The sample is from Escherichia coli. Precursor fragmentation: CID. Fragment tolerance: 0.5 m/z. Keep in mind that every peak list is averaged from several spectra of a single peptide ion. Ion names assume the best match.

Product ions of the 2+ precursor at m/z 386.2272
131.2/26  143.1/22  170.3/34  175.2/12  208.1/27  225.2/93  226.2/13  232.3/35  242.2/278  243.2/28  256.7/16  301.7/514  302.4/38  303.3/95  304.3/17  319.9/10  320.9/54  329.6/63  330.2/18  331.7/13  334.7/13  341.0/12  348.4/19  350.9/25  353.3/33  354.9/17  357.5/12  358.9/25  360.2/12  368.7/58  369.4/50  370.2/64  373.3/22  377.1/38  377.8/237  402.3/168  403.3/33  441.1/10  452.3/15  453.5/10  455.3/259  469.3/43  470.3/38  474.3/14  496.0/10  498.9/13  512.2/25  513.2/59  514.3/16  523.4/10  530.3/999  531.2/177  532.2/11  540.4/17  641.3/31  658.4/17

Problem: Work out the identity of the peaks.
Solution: {"y5": 530.3, "b2": 242.2, "y5 isotope": 531.2, "y4": 402.3, "y3": 303.3, "b2-NH3": 225.2, "b3": 370.2, "b4": 469.3, "y2": 232.3, "y4 isotope": 403.3, "b3-NH3": 353.3, "y6-NH3": 641.3}

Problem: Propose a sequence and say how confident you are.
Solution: LQQVAGR
Estimated confidence: 99%